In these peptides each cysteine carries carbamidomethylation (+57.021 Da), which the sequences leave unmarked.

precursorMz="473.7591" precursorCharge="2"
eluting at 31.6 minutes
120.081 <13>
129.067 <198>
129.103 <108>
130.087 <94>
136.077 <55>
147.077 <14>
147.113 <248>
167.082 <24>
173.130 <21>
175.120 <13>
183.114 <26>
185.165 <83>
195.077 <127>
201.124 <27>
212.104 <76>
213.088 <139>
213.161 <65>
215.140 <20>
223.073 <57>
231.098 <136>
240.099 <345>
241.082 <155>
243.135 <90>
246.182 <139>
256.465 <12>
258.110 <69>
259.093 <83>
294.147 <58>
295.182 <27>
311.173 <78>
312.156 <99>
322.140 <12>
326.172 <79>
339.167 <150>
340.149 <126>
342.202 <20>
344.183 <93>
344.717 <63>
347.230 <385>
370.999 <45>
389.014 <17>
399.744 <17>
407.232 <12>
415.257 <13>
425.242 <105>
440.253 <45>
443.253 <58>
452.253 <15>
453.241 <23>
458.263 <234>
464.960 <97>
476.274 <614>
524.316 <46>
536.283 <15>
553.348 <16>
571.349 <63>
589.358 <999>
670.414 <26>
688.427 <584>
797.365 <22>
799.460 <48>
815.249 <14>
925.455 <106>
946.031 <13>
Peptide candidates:
1. EQVLETVK with an M+1 precursor: possible
2. EQ(deam)VLETVK: unlikely
A deamidated peptide is hard to tell from a heavier isotope of the unmodified one.
Species: Homo sapiens
Neutral mass: 945.504 Da (M+1 peak)
Peak labels under the best match: y1-H2O = 129.103 | y1-NH3 = 130.087 | y1 = 147.113 | internal TV-CO = 173.130 | internal TV-H2O = 183.114 | internal VL-CO = 185.165 | internal TV = 201.124 | internal ET-H2O = 213.088 | internal VL = 213.161 | internal LE-CO = 215.140 | internal ET = 231.098 | b2-H2O = 240.099 | b2-NH3 = 241.082 | internal LE = 243.135 | y2 = 246.182 | b2 = 258.110 | y5^2 = 295.182 | internal LET-H2O = 326.172 | b3-H2O = 339.167 | b3-NH3 = 340.149 | internal VLE = 342.202 | internal LET = 344.183 | y6^2 = 344.717 | y3 = 347.230 | y7-H2O^2 = 399.744 | internal VLET = 443.253 | b4-H2O = 452.253 | b4-NH3 = 453.241 | y4-H2O = 458.263 | y4 = 476.274 | y5-H2O = 571.349 | y5 = 589.358 | y6-H2O = 670.414 | y6 = 688.427 | y7-NH3 = 799.460

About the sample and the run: The sample was sourced from Homo sapiens. Protein digestion was performed with trypsin. Precursor fragmentation: HCD.